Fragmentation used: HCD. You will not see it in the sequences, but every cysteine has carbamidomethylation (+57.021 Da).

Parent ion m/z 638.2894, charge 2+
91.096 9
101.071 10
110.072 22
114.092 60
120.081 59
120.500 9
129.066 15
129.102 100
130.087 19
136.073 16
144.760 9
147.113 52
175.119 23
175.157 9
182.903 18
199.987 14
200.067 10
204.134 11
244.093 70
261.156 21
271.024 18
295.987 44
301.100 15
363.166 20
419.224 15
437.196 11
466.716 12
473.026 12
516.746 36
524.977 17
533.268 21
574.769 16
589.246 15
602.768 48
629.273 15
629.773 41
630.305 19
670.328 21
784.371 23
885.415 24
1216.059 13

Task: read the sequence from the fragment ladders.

With m/z 638.2894 and charge 2+, the precursor has a neutral mass of 1274.564 Da.

y ions read from the C-terminal end; the starting point is water plus a proton (19.018):
y1 147.113: +128.095 = K
y2 204.134: +57.021 = G
y3 261.156: +57.022 = G
y5 419.224: +158.068 = possibly A + S, or G + T (order not shown)
y6 533.268: +114.044 = N
y7 670.328: +137.060 = H
y8 784.371: +114.043 = N
y9 885.415: +101.044 = T
From the final y ion to the full peptide (MH+): 390.16 = a stretch that the mass alone does not identify

b series from the N-terminal end, starting value H+ (1.007):
b 129.066: +128.059 = possibly Q, or A + G (order not shown)
b 244.093: +115.027 = D

From b 244.093, y 885.415 and the neutral mass: 147.07 = F

The steps fix (128.059 Da)DFTNHN(158.068 Da)GGK, where a mass stands for residues that they leave open.

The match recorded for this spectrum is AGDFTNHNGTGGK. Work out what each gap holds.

The gap of 128.059 is AG, calculated 128.059.
The gap of 158.068 is GT, calculated 158.069.
Whole peptide: calculated 1274.564 Da, measured 1274.564.

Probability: 0.99
Marked peaks: 101.07 a2, 110.07 immonium H, 120.08 immonium F, 129.07 b2, 129.10 y1-18, 130.09 y1-17, 147.11 y1, 204.13 y2, 244.09 b3, 261.16 y3, 363.17 internal FTN, 419.22 y5, 516.75 y10(2+), 533.27 y6, 602.77 y12(2+), 629.77 precursor-17(2+), 670.33 y7, 784.37 y8, 885.42 y9